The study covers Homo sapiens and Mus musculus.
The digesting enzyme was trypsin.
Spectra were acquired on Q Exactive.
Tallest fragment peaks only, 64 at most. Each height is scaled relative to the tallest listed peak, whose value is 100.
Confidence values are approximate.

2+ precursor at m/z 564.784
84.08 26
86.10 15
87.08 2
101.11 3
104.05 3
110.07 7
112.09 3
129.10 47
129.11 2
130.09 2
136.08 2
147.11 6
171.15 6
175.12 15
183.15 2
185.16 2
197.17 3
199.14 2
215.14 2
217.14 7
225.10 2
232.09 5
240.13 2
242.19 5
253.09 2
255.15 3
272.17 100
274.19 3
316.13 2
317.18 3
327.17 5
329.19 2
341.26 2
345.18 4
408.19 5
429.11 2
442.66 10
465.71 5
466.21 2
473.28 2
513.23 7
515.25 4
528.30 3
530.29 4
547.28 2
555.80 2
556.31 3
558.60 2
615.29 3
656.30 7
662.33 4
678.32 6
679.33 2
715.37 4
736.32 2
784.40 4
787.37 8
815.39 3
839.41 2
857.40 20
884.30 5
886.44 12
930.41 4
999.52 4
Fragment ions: 272.17: y_2, 84.08: immonium K-NH3, 857.40: b_9, 175.12: y_1, 86.10: immonium L/I, 656.30: y_6, 242.19: int(LK), 232.09: b_3, 327.17: b_4-H2O, 345.18: b_4, 530.29: b_6, 784.40: y_7, 101.11: immonium K, 112.09: immonium R-NH3, 255.15: y_2-NH3, 317.18: a_4, 473.28: b_5
Peptide call: SGSLKGPDDPR (confident)
PTMs: none | Intensity explained: 51% | Bonds covered: 6 of 10